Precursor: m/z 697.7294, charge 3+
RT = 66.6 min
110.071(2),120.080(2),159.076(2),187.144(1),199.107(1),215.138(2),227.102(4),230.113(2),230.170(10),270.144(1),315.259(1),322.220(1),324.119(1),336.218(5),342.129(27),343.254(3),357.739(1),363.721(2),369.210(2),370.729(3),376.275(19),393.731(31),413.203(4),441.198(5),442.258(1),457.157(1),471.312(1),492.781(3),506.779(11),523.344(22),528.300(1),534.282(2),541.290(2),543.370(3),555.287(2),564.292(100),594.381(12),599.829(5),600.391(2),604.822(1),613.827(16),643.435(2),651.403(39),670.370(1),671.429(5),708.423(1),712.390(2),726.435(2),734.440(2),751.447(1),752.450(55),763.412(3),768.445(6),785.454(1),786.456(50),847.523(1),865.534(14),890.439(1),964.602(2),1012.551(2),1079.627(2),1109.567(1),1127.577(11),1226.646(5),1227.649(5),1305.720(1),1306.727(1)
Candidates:
  [TMT6plex]-LK[Lactyl]GADPEDVITGAFK[TMT6plex] (75%)
  other (25%)
Precursor neutral mass: 2090.166 Da
Fragment assignments:
- 564.292: b8^2
- 752.450: y5
- 786.456: b5
- 651.403: y4
- 393.731: b5^2
- 342.129: int. DPE
- 523.344: y2
- 376.275: y1
- 613.827: b9^2
- 865.534: y6
- 594.381: y3
- 1127.577: b8
- 506.779: b7^2
- 230.170: cleaved tag
- 768.445: b5-H2O
- 441.198: int. PEDV
- 336.218: b4^2
- 1227.649: b9 13C
- 671.429: b4
- 1226.646: b9
- 227.102: int. PE
- 343.254: b1
- 543.370: b2
- 964.602: y7
- 159.076: int. TG
- 555.287: b8-H2O^2
- 230.113: int. TGA
- 1079.627: y8
- 600.391: b3
- 120.080: F immonium
- 215.138: int. IT
- 734.440: y5-H2O
- 1012.551: b7
- 643.435: a4
- 457.157: int. DPED
- 670.370: b10^2
- 442.258: b6^2
- 199.107: int. PE-CO
- 187.144: int. IT-CO
- 1306.727: y10 13C
- 315.259: a1
- 847.523: y6-H2O
- 324.119: int. DPE-H2O
- 1305.720: y10
- 1109.567: b8-H2O
- 604.822: b9-H2O^2

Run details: Sample species: Mus musculus. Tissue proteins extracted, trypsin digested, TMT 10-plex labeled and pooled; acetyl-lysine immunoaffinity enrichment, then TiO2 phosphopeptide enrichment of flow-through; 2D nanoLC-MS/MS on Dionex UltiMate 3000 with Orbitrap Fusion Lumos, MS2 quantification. Sample conditions: strain: C57BL/6J; material: quadriceps muscle; extract: TiO2 phosphopeptide enrichment (acetyl-lysine flow-through); sex: female; mixed groups: young, aged, aged + Corylin, pooled reference. Enzyme: trypsin. Run on Orbitrap Fusion Lumos.